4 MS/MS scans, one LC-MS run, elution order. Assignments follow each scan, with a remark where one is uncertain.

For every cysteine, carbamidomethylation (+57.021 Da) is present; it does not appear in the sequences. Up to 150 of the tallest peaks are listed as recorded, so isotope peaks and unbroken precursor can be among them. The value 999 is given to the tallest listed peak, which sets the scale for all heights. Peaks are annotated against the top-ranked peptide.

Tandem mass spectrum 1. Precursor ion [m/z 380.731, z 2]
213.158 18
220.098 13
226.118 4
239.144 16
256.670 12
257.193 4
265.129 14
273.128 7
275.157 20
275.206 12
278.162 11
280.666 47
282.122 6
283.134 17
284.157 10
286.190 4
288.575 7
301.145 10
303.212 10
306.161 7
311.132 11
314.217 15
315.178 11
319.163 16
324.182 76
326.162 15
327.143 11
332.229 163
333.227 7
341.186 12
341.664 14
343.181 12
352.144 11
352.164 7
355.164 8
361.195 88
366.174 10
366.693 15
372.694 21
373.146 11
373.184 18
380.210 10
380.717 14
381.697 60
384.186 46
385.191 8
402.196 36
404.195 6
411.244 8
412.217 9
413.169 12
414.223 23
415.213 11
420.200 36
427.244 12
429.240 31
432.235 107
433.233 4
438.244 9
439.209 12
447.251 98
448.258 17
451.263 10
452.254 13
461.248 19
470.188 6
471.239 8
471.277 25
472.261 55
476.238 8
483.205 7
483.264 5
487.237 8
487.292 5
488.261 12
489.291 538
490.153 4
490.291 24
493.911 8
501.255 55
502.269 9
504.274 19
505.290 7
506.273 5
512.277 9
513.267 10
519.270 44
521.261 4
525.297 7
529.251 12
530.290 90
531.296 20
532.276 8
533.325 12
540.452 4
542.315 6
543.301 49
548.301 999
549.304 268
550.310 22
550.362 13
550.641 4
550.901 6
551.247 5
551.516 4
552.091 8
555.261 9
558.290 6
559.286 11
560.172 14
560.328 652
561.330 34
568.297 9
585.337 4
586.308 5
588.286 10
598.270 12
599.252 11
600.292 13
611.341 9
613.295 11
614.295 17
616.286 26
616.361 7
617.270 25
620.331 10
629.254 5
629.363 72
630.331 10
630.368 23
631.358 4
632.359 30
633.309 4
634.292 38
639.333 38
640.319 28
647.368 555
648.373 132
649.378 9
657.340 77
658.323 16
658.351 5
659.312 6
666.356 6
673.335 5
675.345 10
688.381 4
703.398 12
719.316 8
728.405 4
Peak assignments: 275.206 = y2 +KK, 332.229 = y3 +G, 447.251 = y4 +D, 548.301 = y5 +T, 647.368 = y6 +V, 324.182 = y6^2, 213.158 = b2 +LV, 429.240 = b4 +TD, 314.217 = y3-H2O, 530.290 = y5-H2O, 629.363 = y6-H2O, 630.331 = y6-NH3, 315.178 = y6-H2O^2, 402.196 = internal-TDGK, 448.258 = y4 isotope, 531.296 = y5-H2O isotope, 549.304 = y5 isotope, 550.310 = y5 2nd isotope, 630.368 = y6-H2O isotope, 648.373 = y6 isotope, 649.378 = y6 2nd isotope
Candidate peptides:
* LVTDGKK: firm
Formula: C33H61N9O11; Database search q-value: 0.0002; Protein match: Major capsid protein (14, Q9B0A7); Protein positions: 168-174; Measured neutral mass: 759.447 Da

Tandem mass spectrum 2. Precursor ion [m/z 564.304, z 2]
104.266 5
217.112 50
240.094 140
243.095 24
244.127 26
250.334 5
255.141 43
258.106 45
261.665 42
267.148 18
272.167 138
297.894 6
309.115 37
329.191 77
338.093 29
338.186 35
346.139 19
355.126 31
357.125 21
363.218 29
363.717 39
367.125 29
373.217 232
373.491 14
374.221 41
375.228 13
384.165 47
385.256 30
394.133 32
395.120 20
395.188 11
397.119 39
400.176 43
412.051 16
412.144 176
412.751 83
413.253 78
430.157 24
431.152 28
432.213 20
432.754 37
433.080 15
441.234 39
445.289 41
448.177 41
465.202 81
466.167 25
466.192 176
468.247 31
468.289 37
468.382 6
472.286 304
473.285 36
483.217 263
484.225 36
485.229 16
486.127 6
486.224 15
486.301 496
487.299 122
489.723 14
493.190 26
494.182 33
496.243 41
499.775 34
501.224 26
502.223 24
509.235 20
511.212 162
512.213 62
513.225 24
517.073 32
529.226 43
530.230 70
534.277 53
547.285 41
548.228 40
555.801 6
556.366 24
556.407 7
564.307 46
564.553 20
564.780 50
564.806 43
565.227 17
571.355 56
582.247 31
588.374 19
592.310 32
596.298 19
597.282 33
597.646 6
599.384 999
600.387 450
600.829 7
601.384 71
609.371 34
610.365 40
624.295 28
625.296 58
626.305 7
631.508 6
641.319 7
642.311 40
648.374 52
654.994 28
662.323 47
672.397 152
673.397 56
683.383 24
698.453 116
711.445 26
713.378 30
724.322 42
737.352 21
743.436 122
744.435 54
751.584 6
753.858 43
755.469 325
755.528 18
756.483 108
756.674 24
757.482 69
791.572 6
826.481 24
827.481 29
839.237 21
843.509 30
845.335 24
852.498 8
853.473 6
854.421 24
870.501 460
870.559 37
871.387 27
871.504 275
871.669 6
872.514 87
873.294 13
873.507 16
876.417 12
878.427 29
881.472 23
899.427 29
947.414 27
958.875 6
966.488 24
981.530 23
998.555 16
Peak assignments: 272.167 = y2 +PR, 373.217 = y3 +T, 486.301 = y4 +I, 599.384 = y5 +I, 698.453 = y6 +V, 755.469 = y7 +G, 870.501 = y8 +D, 998.555 = y9 +Q, 499.775 = y9^2, 258.106 = b2 +EQ, 430.157 = b4 +DG, 529.226 = b5 +V, 642.311 = b6 +I, 255.141 = y2-NH3, 468.289 = y4-H2O, 852.498 = y8-H2O, 853.473 = y8-NH3, 981.530 = y9-NH3, 240.094 = b2-H2O, 355.126 = b3-H2O, 412.144 = b4-H2O, 511.212 = b5-H2O, 624.295 = b6-H2O, 501.224 = a5, 555.801 = p-NH3^2, 564.307 = p^2, 374.221 = y3 isotope, 375.228 = y3 2nd isotope, 512.213 = b5-H2O isotope, 564.806 = p^2 isotope, 600.387 = y5 isotope, 871.504 = y8 isotope, 872.514 = y8 2nd isotope
Candidate peptides:
* EQDGVIITPR: firm
Formula: C48H82N14O17; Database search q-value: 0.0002; Protein match: Minor tail protein (6, Q9B0B5); Protein positions: 28-37; Measured neutral mass: 1126.593 Da

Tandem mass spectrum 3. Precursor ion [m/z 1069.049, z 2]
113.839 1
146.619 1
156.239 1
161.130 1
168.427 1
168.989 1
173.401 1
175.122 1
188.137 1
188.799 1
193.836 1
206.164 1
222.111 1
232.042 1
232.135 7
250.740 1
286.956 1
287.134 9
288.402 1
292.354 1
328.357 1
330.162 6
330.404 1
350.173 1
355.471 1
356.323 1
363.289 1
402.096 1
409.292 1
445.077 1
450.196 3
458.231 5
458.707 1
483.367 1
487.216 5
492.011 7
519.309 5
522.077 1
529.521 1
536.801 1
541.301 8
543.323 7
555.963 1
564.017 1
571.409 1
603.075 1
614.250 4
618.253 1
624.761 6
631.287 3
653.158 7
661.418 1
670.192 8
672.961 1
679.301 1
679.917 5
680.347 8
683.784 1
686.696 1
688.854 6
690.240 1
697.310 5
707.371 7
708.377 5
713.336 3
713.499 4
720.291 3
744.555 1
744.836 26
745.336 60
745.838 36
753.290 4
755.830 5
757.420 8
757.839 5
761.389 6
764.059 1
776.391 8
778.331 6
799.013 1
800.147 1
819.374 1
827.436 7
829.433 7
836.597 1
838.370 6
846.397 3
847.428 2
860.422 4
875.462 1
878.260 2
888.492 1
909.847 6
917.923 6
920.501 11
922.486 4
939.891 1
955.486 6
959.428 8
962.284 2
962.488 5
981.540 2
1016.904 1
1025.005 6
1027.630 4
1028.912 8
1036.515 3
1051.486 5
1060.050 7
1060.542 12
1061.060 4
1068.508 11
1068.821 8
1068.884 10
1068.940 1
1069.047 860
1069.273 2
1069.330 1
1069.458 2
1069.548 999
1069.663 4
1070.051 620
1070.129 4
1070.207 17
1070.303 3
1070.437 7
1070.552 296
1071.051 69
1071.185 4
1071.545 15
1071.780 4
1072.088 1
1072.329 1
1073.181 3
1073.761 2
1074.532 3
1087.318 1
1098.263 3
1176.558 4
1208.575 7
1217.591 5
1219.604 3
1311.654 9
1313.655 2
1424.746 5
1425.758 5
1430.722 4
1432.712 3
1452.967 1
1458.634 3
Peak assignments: 707.371 = y7, 920.501 = y9 +GR, 1311.654 = y12 +YID, 1424.746 = y13 +I, 713.336 = b6, 1217.591 = b10, 1430.722 = b12 +GR, 330.162 = a3, 1060.050 = p-H2O^2, 1060.542 = p-NH3^2, 1069.047 = p^2, 708.377 = y7 isotope, 1425.758 = y13 isotope
Candidate peptides:
* VEEVQQIYIDGRPTGGTFK: tentative
Measured neutral mass: 2136.083 Da

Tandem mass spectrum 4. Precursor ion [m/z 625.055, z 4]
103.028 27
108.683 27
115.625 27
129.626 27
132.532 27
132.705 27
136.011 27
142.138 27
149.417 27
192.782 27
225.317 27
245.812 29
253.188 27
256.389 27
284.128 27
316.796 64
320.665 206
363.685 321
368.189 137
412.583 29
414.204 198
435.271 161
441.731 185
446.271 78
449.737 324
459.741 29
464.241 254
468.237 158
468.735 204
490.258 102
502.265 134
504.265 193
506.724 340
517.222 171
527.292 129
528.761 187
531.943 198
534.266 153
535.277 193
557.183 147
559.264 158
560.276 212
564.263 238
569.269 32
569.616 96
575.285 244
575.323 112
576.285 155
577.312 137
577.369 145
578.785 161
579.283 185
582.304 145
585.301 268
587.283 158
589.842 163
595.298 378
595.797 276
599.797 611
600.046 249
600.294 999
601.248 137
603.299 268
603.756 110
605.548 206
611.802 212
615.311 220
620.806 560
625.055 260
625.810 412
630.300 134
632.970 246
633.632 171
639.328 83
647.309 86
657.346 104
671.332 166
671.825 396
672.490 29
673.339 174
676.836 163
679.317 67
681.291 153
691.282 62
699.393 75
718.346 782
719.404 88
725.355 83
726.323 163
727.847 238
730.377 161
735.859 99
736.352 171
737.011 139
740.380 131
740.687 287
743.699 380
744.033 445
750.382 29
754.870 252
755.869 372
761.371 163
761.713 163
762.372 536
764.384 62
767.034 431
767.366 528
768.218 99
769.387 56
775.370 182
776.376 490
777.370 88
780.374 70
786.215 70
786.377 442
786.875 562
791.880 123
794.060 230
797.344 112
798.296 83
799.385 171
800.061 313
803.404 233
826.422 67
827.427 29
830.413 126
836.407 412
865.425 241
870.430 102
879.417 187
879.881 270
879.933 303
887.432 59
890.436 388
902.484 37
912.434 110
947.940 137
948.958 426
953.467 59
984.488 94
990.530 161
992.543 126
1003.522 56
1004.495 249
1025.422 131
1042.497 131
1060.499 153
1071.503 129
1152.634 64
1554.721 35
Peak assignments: 534.266 = y4, 718.346 = y6 +PS, 775.370 = y7 +G, 912.434 = y8 +H, 564.263 = y11^2 +GAS, 620.806 = y12^2 +L, 671.332 = y13^2 +T, 735.859 = y14^2 +E, 786.377 = y15^2 +T, 879.417 = y17^2 +SV, 947.940 = y18^2 +H, 1004.495 = y19^2 +L, 767.034 = y22^3 +AGY, 799.385 = y23^3 +P, 599.797 = y23^4, 740.380 = b7, 414.204 = b8^2 +S, 578.785 = b11^2 +VTE, 890.436 = b18^2, 603.299 = y5-H2O, 611.802 = y12-H2O^2, 1554.721 = y15-NH3, 777.370 = y15-H2O^2, 870.430 = y17-H2O^2, 585.301 = b6-H2O, 676.836 = b13-H2O^2, 625.055 = p^4, 502.265 = internal-PAGYL, 579.283 = b11^2 isotope, 600.046 = y23^4 isotope, 767.366 = y22^3 isotope, 786.875 = y15^2 isotope
Candidate peptides:
* TPAGYLHSVTETLGASHGPSPFDR: firm
Formula: C110H165N31O36; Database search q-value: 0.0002; Protein match: Tail terminator (18, Q9B0A3); Protein positions: 108-131; Measured neutral mass: 2496.191 Da

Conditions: The biological source of the sample is Mycobacterium phage Bxb1. Highly purified mycobacteriophage Bxb1 particles were digested to identify the proteins associated with the phage particle. A single run of purified phage particles was analysed. Conditions of this sample: material: purified phage particles; extract: SDS lysate, S-trap tryptic digest. Protein cleavage by trypsin. Source instrument: timsTOF Pro 2.